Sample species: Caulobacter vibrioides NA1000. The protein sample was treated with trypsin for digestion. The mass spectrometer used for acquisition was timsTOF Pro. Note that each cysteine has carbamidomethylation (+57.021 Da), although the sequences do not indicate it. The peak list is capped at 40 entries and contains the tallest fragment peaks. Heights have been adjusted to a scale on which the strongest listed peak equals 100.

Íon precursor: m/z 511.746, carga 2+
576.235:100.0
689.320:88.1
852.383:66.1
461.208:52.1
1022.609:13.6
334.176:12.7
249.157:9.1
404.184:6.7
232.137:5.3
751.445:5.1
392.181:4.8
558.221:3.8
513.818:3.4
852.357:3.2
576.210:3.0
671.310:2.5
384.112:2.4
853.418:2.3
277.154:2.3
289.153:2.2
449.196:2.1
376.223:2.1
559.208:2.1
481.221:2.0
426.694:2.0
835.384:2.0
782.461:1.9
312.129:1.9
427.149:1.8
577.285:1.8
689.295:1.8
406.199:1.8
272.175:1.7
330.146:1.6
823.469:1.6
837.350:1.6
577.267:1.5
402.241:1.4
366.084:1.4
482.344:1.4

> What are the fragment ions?
y2 = 232.137, internal YL-CO = 249.157, internal YL = 277.154, b3 = 334.176, internal VYL = 376.223, internal YLD = 392.181, y4 = 404.184, y8++ = 426.694, y5 = 461.208, y6-H2O = 558.221, y6-NH3 = 559.208, y6 = 576.235, y7-H2O = 671.310, y7 = 689.320, y8 = 852.383

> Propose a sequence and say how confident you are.
AVYLDGGDGR (firm)

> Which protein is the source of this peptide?
PiuB-related membrane protein (CCNA_03616, A0A0H3CDU1), residues 338 to 347.